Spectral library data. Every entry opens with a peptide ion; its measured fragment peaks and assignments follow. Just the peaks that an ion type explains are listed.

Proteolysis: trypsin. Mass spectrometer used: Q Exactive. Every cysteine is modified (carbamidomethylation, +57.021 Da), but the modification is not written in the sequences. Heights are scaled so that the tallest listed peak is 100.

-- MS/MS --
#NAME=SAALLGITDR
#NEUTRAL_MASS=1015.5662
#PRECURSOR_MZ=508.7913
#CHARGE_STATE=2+
86.097 69 Imm-L/I
112.087 3 Imm-R-NH3
143.118 6 LG-CO internal
157.134 9 AL-CO internal
159.077 43 b(2)
171.113 4 LG internal
175.119 31 y(1)
185.129 9 AL internal
230.114 59 b(3)
272.161 4 GIT internal
273.120 3 y(2)-NH3
315.203 9 a(4)
325.187 5 b(4)-H2O
343.198 14 b(4)
374.167 7 y(3)-NH3
391.194 9 y(3)
438.273 4 b(5)-H2O
504.278 9 y(4)
544.276 3 y(5)-NH3
561.300 100 y(5)
674.384 74 y(6)
787.469 22 y(7)
858.504 21 y(8)
P(correct): 99%

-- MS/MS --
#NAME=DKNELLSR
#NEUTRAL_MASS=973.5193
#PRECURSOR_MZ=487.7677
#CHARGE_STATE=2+
84.045 6 Imm-E-H2O
84.082 25 Imm-K-NH3
86.097 13 Imm-L/I
88.040 3 a(1)
102.055 3 Imm-E
175.119 18 y(1)
226.119 21 b(2)-H2O
227.103 3 b(2)-NH3
244.129 8 b(2)
262.151 7 y(2)
341.147 4 b(3)-NH3
357.178 6 NEL internal
375.236 11 y(3)
421.743 2 y(7)-NH3(2+)
479.256 5 precursor-NH3(2+)
599.352 3 y(5)-H2O
617.363 43 y(5)
713.398 5 y(6)-H2O
714.381 12 y(6)-NH3
731.405 100 y(6)
859.504 11 y(7)
P(correct): 99%

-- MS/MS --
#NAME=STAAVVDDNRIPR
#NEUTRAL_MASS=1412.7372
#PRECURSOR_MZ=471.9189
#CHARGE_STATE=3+
112.087 6 Imm-R-NH3
115.087 7 AA-CO internal
143.081 28 AA internal
143.118 10 AV-CO internal
145.097 7 TA-CO internal
155.081 2 TA-H2O internal
158.091 3 y(1)-NH3
161.092 22 a(2)
171.076 39 b(2)-H2O
171.113 8 AV internal
173.092 2 TA internal
175.118 16 y(1)
189.086 11 b(2)
242.112 13 b(3)-H2O
242.148 8 AAV internal
255.145 9 y(2)-NH3
260.122 6 b(3)
271.150 2 NR internal
272.171 14 y(2)
319.690 3 y(5)-NH3(2+)
331.158 1 b(4)
385.255 4 y(3)
443.229 5 y(7)(2+)
524.331 1 y(4)-NH3
604.325 2 y(11)-H2O(2+)
638.372 3 y(5)-NH3
655.397 77 y(5)
753.399 5 y(6)-NH3
770.424 31 y(6)
868.425 11 y(7)-NH3
967.491 13 y(8)-NH3
984.518 33 y(8)
1083.587 51 y(9)
1154.623 61 y(10)
1225.663 100 y(11)
P(correct): 99%

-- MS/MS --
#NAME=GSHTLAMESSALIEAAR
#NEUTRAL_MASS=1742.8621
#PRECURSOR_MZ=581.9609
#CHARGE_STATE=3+
102.055 32 Imm-E
104.053 33 Imm-M
110.072 26 Imm-H
115.087 8 AA-CO internal
143.081 4 AA internal
158.093 18 y(1)-NH3
159.076 5 SA internal
175.118 48 y(1)
187.144 28 TL-CO internal
199.180 13 LI-CO internal
215.138 20 TL internal
227.175 5 LI internal
229.130 16 y(2)-NH3
243.133 10 IE internal
246.154 5 y(2)
261.090 5 ME internal
282.118 10 b(3)
300.165 9 y(3)-NH3
314.170 6 IEA internal
317.191 37 y(3)
365.155 5 b(4)-H2O
383.165 18 b(4)
446.235 87 y(4)
478.236 10 b(5)-H2O
496.248 12 b(5)
549.275 15 b(6)-H2O
559.318 100 y(5)
567.287 38 b(6)
672.402 73 y(6)
680.322 5 b(7)-H2O
698.325 18 b(7)
743.445 28 y(7)
827.364 12 b(8)
830.465 16 y(8)
917.500 9 y(9)
983.430 5 b(10)-H2O
1054.457 4 b(11)-H2O
1569.751 4 b(16)
P(correct): 99%

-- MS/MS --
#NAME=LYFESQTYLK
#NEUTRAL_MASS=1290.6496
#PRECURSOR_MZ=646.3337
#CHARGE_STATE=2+
101.069 4 Imm-Q
102.055 6 Imm-E
120.081 35 Imm-F
129.103 13 y(1)-H2O
130.086 8 y(1)-NH3
136.076 100 Imm-Y
147.113 12 y(1)
216.098 7 SQ internal
230.113 2 QT internal
237.124 2 TY-CO internal
249.123 10 FE-CO internal
249.160 42 a(2)
260.197 4 y(2)
265.120 3 TY internal
277.120 5 FE internal
277.155 11 b(2)
299.135 4 SQT-H2O internal
317.146 2 SQT internal
423.258 7 y(3)
524.308 7 y(4)
739.397 11 y(6)
850.427 3 y(7)-H2O
868.441 7 y(7)
1015.511 21 y(8)
P(correct): 99%